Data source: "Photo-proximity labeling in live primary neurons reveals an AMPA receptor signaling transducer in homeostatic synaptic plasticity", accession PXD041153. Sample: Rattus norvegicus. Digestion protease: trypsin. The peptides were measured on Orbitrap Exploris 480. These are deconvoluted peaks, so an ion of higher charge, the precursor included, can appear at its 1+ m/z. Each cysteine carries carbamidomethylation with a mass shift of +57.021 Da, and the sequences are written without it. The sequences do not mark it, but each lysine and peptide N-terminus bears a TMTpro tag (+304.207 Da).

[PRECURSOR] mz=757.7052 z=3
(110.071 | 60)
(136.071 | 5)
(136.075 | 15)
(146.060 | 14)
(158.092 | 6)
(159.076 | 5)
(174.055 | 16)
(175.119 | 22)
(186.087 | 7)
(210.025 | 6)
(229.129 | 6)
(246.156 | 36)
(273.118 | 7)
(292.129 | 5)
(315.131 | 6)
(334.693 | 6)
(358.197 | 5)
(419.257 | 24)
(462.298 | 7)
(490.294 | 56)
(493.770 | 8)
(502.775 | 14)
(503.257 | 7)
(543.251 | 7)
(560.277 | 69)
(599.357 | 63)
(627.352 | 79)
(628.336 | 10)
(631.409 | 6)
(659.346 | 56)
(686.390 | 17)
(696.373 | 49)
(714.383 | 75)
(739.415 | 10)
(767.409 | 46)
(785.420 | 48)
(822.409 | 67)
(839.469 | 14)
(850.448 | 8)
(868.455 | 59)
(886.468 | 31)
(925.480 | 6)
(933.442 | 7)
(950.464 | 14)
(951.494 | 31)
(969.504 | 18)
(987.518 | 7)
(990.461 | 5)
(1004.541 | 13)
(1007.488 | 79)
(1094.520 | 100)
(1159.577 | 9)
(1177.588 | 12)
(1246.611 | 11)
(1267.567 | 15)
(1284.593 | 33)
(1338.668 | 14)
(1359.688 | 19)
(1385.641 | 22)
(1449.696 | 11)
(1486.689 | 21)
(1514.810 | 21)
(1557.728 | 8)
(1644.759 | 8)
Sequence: NAHSATTW(kyn)SGQYVGGAEAR
Assignment confidence: high, 90%
Mods: oxidation to kynurenine on W8
Mass error: -2.8 ppm
Intensity explained: 85%
Cleavages seen: 16 of 18
Protein: Streptavidin (P22629)
Location: 109-127
Taxon: Streptomyces avidinii
Residues whose order the peaks leave open: G15-E17
Fragment annotation:
110.071: Imm-H
136.075: Imm-Y
158.092: y1-NH3
159.076: internal-SA
175.119: y1
186.087: internal-GQ
229.129: y2-NH3
246.156: y2
273.118: internal-SGQ
292.129: internal-TW(kyn)
315.131: internal-GGAE
419.257: b1
462.298: a2
490.294: b2
503.257: y5
543.251: y6-NH3
560.277: y6
599.357: a3
627.352: b3
659.346: y7
686.390: a4
696.373: b4-H2O
714.383: b4
767.409: b5-H2O
785.420: b5
822.409: y8
868.455: b6-H2O
886.468: b6
933.442: y9-NH3
950.464: y9
969.504: b7-H2O
987.518: b7
990.461: y10-NH3
1007.488: y10
1094.520: y11
1159.577: b8-H2O
1177.588: b8
1246.611: b9-H2O
1267.567: y12-NH3
1284.593: y12
1385.641: y13
1449.696: b11
1486.689: y14
1557.728: y15
1644.759: y16